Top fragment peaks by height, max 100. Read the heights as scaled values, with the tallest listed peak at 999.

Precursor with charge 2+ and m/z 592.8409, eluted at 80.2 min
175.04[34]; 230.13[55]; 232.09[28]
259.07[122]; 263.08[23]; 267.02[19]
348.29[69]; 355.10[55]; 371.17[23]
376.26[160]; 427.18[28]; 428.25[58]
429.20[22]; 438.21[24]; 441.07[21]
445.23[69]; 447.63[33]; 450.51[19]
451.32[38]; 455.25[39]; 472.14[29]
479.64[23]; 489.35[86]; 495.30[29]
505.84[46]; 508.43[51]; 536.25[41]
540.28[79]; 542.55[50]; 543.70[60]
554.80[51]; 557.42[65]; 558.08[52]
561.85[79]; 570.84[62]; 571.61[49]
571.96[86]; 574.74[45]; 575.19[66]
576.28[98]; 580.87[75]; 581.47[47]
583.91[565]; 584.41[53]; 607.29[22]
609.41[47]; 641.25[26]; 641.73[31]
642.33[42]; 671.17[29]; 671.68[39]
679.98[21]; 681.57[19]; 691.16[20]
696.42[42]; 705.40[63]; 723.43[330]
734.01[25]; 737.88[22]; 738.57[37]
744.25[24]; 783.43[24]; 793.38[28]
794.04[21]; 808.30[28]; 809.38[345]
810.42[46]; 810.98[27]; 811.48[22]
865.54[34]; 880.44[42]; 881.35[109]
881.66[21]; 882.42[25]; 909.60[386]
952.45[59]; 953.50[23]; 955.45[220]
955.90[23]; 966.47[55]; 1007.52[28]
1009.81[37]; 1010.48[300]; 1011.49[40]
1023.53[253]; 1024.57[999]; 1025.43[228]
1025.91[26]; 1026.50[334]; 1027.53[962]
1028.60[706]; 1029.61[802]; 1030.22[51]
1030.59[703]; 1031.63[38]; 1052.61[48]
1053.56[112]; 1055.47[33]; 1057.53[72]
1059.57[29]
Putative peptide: (tmtpro)-ALSFWTR (0.99)
Elemental formula: C50[13C]7H86N12[15N]2O13; Error: -0.2 ppm; Intensity explained: 25%; Backbone bonds with an ion: 6 of 6; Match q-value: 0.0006; Protein's organism: Streptomyces formicae
Explained peaks:
| m/z | ion |
|---|---|
| 175.04 | y1 |
| 259.07 | y2-NH3 |
| 348.29 | a1 |
| 376.26 | b1 |
| 445.23 | y3-NH3 |
| 489.35 | b2 |
| 576.28 | b3 |
| 583.91 | precursor-H2O 2+ |
| 696.42 | y5 |
| 705.40 | b4-H2O |
| 723.43 | b4 |
| 809.38 | y6 |
| 810.42 | y6 isotope |
| 909.60 | b5 |
| 1010.48 | b6 |
| 1011.49 | b6 isotope |

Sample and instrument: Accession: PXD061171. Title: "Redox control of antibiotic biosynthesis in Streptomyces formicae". Species sampled: Streptomyces formicae. Digestion was done with trypsin. Instrument used: Orbitrap Eclipse. Fragmentation used: CID. Fragments were measured at unit resolution, so match them within 0.5 m/z.